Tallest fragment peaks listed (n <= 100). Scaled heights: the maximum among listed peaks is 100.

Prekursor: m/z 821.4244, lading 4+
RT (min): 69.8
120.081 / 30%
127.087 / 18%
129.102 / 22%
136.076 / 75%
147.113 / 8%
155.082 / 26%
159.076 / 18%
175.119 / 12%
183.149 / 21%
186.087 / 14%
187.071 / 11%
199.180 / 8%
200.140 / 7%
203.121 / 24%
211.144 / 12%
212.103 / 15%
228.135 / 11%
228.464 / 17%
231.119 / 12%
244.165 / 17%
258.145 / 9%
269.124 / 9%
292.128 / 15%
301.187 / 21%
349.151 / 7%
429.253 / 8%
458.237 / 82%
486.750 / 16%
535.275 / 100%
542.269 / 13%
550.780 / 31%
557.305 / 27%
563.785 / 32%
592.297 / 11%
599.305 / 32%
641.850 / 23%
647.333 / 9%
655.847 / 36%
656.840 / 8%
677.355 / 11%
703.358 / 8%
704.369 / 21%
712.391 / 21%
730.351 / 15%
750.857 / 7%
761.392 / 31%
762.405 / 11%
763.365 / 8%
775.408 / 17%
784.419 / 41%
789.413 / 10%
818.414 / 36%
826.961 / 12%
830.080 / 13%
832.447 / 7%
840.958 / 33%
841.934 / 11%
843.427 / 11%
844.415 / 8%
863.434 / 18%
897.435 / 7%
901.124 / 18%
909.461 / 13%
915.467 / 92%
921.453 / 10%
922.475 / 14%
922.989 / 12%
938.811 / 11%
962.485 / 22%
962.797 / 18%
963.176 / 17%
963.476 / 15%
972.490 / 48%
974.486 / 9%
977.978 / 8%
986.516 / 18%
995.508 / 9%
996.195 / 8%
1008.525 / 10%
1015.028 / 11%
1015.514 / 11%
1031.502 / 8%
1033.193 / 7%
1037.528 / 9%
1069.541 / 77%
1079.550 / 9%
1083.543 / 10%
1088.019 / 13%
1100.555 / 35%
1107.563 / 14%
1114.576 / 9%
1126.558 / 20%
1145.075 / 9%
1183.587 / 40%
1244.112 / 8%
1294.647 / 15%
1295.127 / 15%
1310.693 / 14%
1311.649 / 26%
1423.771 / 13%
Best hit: RKELEQVCNPIISGLYQGAGGPGPGGFGAQGPK (high, 99%)
Molecular formula: C144H228N42O44S | Intensity explained: 68% | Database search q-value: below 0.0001 | Protein's organism: Homo sapiens | Precursor neutral mass: 3281.668 Da
Peak assignments: {"147.113": "y1", "244.165": "y2", "301.187": "y3", "557.305": "y6", "704.369": "y7", "761.392": "y8", "818.414": "y9", "915.467": "y10", "458.237": "y10++", "972.490": "y11", "486.750": "y11++", "1069.541": "y12", "535.275": "y12++", "1126.558": "y13", "563.785": "y13++", "1183.587": "y14", "592.297": "y14++", "1311.649": "y16", "986.516": "b8", "1100.555": "b9", "550.780": "b9++", "599.305": "b10++", "1310.693": "b11", "655.847": "b11++", "1423.771": "b12", "712.391": "b12++", "840.958": "b15++", "1015.028": "b18++", "1107.563": "b21++", "909.461": "b27+++", "129.102": "y1-H2O", "921.453": "y21-H2O++", "542.269": "b9-NH3++", "647.333": "b11-NH3++", "775.408": "b14-H2O++", "832.447": "b15-NH3++", "127.087": "int GP-CO", "155.082": "int GP", "183.149": "int PI-CO", "186.087": "int QG", "200.140": "int QV-CO", "211.144": "int PI", "212.103": "int NP", "228.135": "int QV", "258.145": "int KE", "269.124": "int GGPG", "292.128": "int YQ", "349.151": "int YQG", "120.081": "imm F", "136.076": "imm Y"}

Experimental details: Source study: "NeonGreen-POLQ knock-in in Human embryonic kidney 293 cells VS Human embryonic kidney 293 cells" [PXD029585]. Sample origin: Homo sapiens. Recorded for this sample: strain: HEK-293T; material: nuclear extract; extract: mNeonGreen-Trap immunoprecipitation. The protease here was trypsin. MS/MS on Orbitrap Exploris 480, fragmentation by HCD.